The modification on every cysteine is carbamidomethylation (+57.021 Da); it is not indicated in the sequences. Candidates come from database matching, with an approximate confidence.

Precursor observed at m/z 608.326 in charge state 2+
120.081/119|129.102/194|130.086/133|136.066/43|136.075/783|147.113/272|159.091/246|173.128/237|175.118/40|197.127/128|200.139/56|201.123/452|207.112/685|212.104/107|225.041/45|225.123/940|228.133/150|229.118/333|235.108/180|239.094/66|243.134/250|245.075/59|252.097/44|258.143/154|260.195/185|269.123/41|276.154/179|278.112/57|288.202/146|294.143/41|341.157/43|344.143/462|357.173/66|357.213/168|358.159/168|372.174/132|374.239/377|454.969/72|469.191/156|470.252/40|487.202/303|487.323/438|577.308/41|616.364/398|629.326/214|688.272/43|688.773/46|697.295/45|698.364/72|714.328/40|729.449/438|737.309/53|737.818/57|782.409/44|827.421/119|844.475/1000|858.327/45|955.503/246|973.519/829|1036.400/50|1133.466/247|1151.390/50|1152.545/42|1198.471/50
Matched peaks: 147.113 is y1 +K, 260.195 is y2 +I, 374.239 is y3 +N, 487.323 is y4 +L, 616.364 is y5 +E, 729.449 is y6 +L, 844.475 is y7 +D, 973.519 is y8 +E, 243.134 is b2 +[+42.0106]-TV, 372.174 is b3 +E, 487.202 is b4 +D, 129.102 is y1-H2O, 130.086 is y1-NH3, 357.213 is y3-NH3, 955.503 is y8-H2O, 225.123 is b2-H2O, 469.191 is b4-H2O, 200.139 is internal LN-CO, 201.123 is internal VE-CO, 228.133 is internal LN, 229.118 is internal VE, 245.075 is internal ED, 344.143 is internal VED, 357.173 is internal ELN, 358.159 is internal EDL
Best hit: [+42.0106]-TVEDLELNIK (0.99)
Modifications: acetylation on the N-terminus | Bonds covered: 8 of 9 | Precursor neutral mass: 1214.637 Da | Residues whose order the peaks leave open: T1-V2

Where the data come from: Source organism: Homo sapiens. Proteins were digested with trypsin. The fragments were produced by HCD.